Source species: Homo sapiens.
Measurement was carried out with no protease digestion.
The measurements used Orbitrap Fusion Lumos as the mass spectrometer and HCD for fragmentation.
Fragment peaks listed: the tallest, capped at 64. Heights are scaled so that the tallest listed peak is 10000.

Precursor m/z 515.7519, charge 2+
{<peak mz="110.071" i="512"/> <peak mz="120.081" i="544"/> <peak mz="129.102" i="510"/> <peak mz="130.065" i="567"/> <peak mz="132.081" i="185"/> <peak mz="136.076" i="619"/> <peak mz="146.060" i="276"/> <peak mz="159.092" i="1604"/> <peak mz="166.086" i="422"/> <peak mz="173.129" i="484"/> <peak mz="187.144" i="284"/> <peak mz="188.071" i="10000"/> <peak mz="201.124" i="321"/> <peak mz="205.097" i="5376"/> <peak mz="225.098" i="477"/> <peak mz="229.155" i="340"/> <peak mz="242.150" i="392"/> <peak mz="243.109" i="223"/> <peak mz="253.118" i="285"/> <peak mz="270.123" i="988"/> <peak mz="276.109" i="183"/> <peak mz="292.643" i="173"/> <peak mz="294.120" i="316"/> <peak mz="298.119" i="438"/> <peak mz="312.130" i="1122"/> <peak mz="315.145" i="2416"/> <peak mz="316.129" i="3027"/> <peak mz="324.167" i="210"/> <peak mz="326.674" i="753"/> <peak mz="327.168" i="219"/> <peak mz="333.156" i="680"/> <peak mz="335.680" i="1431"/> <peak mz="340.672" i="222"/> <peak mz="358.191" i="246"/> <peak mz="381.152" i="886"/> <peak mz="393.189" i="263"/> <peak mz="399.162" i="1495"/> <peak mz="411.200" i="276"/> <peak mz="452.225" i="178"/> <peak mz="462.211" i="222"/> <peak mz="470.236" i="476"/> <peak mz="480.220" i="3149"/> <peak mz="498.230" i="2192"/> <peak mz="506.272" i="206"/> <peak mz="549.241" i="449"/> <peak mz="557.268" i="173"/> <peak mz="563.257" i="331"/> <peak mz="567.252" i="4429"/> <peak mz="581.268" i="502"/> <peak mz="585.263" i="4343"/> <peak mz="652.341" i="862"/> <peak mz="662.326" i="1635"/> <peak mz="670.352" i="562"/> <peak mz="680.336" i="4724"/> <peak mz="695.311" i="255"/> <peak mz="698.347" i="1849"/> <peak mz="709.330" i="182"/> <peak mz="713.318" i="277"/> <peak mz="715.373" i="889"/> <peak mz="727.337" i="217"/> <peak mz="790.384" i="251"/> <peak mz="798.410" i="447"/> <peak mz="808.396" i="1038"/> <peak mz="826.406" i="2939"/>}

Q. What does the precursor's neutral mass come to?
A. Take the m/z, subtract 1.00728, multiply what remains by 2, and you get 1029.489 Da.

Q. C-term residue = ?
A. It is tryptophan (W).

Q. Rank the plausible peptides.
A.
1. SSHSVSIQW [secure]

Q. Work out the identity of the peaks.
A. 205.097 y1, 333.156 y2, 312.130 b3, 399.162 b4, 498.230 b5, 585.263 b6, 698.347 b7, 826.406 b8, 315.145 y2-H2O, 316.129 y2-NH3, 294.120 b3-H2O, 381.152 b4-H2O, 480.220 b5-H2O, 567.252 b6-H2O, 680.336 b7-H2O, 340.672 b7-H2O++, 808.396 b8-H2O, 470.236 a5, 557.268 a6, 670.352 a7, 798.410 a8, 173.129 internal SI-CO, 201.124 internal SI, 225.098 internal SH, 242.150 internal IQ, 324.167 internal HSV, 411.200 internal SHSV, 110.071 imm. H, 159.092 imm. W

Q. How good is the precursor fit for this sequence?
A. We calculate m/z 515.7513, so the error is +1.2 ppm.

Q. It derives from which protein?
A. Receptor-type tyrosine-protein phosphatase beta (PTPRB, P23467), residues 37 to 45.

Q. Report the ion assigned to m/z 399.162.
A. The ion b4 gives the peak at m/z 399.162; it corresponds to the first 4 residues (SSHS), charge 1+.

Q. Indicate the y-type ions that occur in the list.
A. y1 and y2.